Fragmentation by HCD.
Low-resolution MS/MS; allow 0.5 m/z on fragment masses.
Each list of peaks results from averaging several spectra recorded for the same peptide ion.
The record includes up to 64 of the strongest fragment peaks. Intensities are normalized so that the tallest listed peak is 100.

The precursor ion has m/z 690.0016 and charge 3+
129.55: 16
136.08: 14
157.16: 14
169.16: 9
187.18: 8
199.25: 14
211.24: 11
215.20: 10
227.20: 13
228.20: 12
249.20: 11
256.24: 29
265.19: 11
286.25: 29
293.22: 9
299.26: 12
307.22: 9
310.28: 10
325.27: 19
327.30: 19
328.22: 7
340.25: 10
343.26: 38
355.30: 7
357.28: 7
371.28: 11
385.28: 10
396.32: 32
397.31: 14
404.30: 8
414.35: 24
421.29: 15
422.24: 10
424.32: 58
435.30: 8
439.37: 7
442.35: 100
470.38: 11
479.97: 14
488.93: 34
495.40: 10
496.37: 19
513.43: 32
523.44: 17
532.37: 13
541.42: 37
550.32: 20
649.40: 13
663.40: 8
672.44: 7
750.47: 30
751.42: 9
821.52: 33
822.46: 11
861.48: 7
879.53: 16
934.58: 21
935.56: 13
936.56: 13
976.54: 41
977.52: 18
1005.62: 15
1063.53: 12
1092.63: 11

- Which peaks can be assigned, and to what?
  m/z 136.08: imm(Y)
m/z 211.24: b3²⁺ or y3²⁺
m/z 307.22: y2
m/z 325.27: y5²⁺
m/z 404.30: b3-NH3 or y3-NH3
m/z 421.29: y3 or b3
m/z 488.93: y8²⁺
m/z 523.44: y9-H2O²⁺
m/z 532.37: y9²⁺ or b4-H2O
m/z 550.32: y4 or b4
m/z 649.40: y5
m/z 663.40: b5
m/z 750.47: y6
m/z 751.42: y6 isotope
m/z 821.52: b7
m/z 822.46: b7 isotope
m/z 861.48: y7-H2O
m/z 879.53: y7
m/z 934.58: b8
m/z 935.56: b8 isotope
m/z 976.54: y8
m/z 977.52: y8 isotope
m/z 1005.62: b9
m/z 1063.53: y9
m/z 1092.63: b10

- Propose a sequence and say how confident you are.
  1) KYEEITGLASPETVENC[Carbamidomethyl]K (99%)